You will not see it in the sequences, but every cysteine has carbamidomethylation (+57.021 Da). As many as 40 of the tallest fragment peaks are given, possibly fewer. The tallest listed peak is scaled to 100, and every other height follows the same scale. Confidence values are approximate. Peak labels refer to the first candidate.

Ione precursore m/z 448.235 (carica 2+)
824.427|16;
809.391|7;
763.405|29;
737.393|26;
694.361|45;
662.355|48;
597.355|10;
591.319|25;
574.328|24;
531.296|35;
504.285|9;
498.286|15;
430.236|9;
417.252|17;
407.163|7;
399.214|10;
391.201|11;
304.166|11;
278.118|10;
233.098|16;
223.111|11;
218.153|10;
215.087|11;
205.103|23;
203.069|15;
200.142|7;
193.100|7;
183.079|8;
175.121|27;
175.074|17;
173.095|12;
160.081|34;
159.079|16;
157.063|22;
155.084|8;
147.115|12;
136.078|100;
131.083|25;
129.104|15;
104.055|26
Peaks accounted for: 147.115 y1 | 218.153 y2 | 574.328 y5 | 737.393 y6 | 824.427 y7 | 159.079 b2 | 129.104 y1-H2O | 200.142 y2-H2O | 131.083 a2 | 407.163 YNE internal | 136.078 imm(Y)
Peptide call: ASYNELAK
How sure: confident
Molecular formula: C39H62N10O14
Bonds covered: 5 of 7
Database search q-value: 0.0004
Order not shown by the fragments: N4-L6

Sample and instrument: Experimental condition: material: bacterial cells; medium: meat simulation medium; time: exponential growth phase. Proteolytic enzyme: trypsin. Acquisition: HCD on Q Exactive HF-X.